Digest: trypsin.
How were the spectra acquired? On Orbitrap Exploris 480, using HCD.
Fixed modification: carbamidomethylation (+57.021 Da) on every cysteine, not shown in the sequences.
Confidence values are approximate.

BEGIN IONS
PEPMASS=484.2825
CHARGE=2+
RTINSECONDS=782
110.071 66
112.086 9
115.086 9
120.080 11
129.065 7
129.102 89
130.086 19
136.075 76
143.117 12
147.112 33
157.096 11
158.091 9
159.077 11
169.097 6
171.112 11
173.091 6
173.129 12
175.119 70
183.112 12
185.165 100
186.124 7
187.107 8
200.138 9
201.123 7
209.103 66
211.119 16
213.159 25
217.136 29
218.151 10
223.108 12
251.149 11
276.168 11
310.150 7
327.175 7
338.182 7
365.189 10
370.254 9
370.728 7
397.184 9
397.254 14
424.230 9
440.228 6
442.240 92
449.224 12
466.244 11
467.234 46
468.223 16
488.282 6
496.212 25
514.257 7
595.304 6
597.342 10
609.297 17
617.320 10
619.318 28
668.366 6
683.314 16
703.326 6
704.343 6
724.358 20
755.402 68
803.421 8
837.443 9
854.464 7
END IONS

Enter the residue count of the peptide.
Length: 9 residues.

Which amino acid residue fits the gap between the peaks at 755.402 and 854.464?
The gap amounts to 99.062; the matching residue is valine (V) at residue mass 99.068.

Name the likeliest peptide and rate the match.
LVSAAEHIK
Probability correct: 99%

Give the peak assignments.
* 110.071 = immonium H
* 129.102 = y1-H2O
* 130.086 = y1-NH3
* 147.112 = y1
* 185.165 = a2
* 213.159 = b2
* 397.254 = y3
* 597.342 = y5
* 668.366 = y6
* 755.402 = y7
* 837.443 = y8-NH3
* 854.464 = y8

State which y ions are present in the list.
y1, y3, y5, y6, y7 and y8.